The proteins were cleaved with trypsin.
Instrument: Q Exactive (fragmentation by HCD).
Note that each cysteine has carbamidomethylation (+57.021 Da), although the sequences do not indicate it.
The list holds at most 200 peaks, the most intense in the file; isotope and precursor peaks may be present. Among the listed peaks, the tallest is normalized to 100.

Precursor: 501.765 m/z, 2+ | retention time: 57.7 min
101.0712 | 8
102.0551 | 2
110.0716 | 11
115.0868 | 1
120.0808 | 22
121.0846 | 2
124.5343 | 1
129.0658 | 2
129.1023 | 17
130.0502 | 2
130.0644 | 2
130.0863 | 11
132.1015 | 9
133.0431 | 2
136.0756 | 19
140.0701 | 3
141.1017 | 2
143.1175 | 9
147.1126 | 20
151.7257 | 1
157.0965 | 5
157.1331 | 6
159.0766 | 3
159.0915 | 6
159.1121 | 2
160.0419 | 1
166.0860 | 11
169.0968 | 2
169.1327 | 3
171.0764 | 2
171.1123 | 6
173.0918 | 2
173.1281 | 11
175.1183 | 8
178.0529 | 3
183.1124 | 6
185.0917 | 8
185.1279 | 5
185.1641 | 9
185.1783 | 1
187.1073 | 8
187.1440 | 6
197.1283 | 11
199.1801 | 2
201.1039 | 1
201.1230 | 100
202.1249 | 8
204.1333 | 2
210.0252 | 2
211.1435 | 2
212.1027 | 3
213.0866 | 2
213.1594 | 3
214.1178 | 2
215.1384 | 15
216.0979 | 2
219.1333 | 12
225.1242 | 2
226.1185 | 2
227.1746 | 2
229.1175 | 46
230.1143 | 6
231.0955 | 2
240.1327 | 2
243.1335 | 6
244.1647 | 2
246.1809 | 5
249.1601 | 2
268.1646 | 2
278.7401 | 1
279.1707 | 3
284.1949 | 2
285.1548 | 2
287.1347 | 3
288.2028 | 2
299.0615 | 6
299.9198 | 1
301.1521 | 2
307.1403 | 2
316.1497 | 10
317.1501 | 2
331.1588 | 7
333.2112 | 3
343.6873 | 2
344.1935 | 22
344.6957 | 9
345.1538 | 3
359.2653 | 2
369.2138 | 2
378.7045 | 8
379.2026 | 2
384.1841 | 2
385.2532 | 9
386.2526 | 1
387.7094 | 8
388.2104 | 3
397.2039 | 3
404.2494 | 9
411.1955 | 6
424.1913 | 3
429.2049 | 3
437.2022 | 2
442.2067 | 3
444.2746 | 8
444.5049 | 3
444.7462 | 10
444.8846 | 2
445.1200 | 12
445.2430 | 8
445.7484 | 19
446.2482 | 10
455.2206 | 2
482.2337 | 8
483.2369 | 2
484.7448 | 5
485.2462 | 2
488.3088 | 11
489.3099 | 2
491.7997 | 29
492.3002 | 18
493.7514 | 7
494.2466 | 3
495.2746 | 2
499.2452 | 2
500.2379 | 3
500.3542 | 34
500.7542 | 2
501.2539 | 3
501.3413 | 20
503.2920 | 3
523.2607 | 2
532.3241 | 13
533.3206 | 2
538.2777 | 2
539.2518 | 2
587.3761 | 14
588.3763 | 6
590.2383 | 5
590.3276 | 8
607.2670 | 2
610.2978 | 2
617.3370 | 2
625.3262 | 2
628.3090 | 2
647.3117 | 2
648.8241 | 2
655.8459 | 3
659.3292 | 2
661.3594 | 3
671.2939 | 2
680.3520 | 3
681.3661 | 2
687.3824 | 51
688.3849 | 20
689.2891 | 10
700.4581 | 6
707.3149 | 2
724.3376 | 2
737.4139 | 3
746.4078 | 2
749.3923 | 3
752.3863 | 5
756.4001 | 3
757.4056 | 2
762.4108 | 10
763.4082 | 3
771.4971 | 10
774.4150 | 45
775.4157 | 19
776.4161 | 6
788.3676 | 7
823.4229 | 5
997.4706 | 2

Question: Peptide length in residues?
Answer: 9 residues in total.

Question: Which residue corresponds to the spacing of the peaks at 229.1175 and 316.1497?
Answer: The residue mass of serine (S) is 87.0320, which matches the gap of 87.0322.

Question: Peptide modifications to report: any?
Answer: No reportable modification.

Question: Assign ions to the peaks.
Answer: 147.1126 -> y1+, 246.1809 -> y2+, 333.2112 -> y3+, 404.2494 -> y4+, 590.3276 -> y5+, 687.3824 -> y6+, 344.1935 -> y6++, 774.4150 -> y7+, 387.7094 -> y7++, 229.1175 -> b2+, 316.1497 -> b3+, 129.1023 -> y1-H2O+, 130.0863 -> y1-NH3+, 756.4001 -> y7-H2O+, 378.7045 -> y7-H2O++, 201.1230 -> a2+, 345.1538 -> internal WAS, 442.2067 -> internal SPWA, 159.0915 -> Imm-W, 202.1249 -> a2+ M+1, 317.1501 -> b3+ M+1, 344.6957 -> y6++ M+1, 379.2026 -> y7-H2O++ M+1, 388.2104 -> y7++ M+1, 688.3849 -> y6+ M+1, 757.4056 -> y7-H2O+ M+1, 775.4157 -> y7+ M+1, 776.4161 -> y7+ M+2

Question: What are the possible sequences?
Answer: {"DLSPWASVK": "confident, 99%"}

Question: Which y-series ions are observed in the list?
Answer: y1, y2, y3, y4, y5, y6 and y7.

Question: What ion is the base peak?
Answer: m/z 201.1230 is identified as a2+, representing the first 2 residues (DL), charge 1+, minus CO.

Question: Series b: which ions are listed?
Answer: b2 and b3.

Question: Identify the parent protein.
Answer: Lactoperoxidase (LPO, P22079), residues 703 to 711.